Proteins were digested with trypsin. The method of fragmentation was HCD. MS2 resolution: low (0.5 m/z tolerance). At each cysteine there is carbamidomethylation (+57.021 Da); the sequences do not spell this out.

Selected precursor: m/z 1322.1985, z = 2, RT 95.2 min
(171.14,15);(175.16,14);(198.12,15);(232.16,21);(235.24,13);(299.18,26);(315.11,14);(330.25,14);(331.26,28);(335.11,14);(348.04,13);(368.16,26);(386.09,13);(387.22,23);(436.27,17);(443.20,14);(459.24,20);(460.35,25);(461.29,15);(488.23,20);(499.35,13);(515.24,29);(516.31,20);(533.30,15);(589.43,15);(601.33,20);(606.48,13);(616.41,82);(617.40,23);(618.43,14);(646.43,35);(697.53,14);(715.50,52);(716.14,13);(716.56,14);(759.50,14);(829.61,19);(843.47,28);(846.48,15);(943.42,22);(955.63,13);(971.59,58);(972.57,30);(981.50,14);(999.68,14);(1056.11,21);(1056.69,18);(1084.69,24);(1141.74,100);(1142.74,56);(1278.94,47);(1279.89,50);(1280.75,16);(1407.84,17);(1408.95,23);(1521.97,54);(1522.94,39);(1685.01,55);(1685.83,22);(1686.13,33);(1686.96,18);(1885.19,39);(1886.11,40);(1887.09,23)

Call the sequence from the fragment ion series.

The 2+ precursor at m/z 1322.1985 corresponds to a neutral mass of 2642.382 Da.

The y-ion series, read from the C-terminus, with a start of 19.018 (water plus a proton):
y1 175.16: +156.14 = R
y2 232.16: +57.00 = G
y3 331.26: +99.10 = V
y4 460.35: +129.09 = E
y? 616.41: +156.06 = a mass that would fit R, or G + V
y? 715.50: +99.09 = V
y? 843.47: +127.97 = K/Q
y? 971.59: +128.12 = K/Q
y? 1084.69: +113.10 = L/I
y? 1141.74: +57.05 = G
y? 1278.94: +137.20 = H
y? 1407.84: +128.90 = E
y? 1521.97: +114.13 = N
y? 1685.01: +163.04 = Y
y? 1885.19: +200.18 = a mass that would fit A + E, or L/I + S, or T + V
Mass difference, last y ion to MH+: 758.20 = residues not identified by this step

Take a proton (1.007) as the start and read the b series from the N-terminus:
b2 171.14: +170.13 = a mass that would fit A + V, or G + L/I
b3 299.18: +128.04 = K/Q
b5 533.30: +234.12 = a mass that would fit A + Y, or F + S, or H + P, or M(+15.99) + S
b6 646.43: +113.13 = L/I
b7 759.50: +113.07 = L/I
b8 846.48: +86.98 = S

Across the two ladders, b 846.48 to the complement of y 1685.01: 112.91 = L/I

Sequence with mass gaps: (170.13 Da)(K/Q)(234.12 Da)LLSLYNEHGL(K/Q)(K/Q)V(156.06 Da)EVGR. Read L as L or I.

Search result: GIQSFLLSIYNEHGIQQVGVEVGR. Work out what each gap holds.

- GI: calculated 170.106, observed 170.13
- SF: calculated 234.100, observed 234.12
- GV: calculated 156.090, observed 156.06
Its calculated mass is 2642.382 Da, and the precursor gives 2642.382.

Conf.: very high
Fragment ions: b2 (171.14); y1 (175.16); y2 (232.16); b3 (299.18); y3 (331.26); b4-H2O (368.16); y4 (460.35); b5-H2O (515.24); b5 (533.30); y6 (616.41); y6 isotope (617.40); b6 (646.43); y7-H2O (697.53); y7 (715.50); b7 (759.50); b8-NH3 (829.61); y8 (843.47); b8 (846.48); y9 (971.59); y9 isotope (972.57); y18++ (999.68); y19++ (1056.11); y10 (1084.69); y11 (1141.74); y11 isotope (1142.74); y12 (1278.94); y13 (1407.84); y14 (1521.97); y14 isotope (1522.94); y15 (1685.01); y15 isotope (1685.83); y17 (1885.19); y17 isotope (1886.11)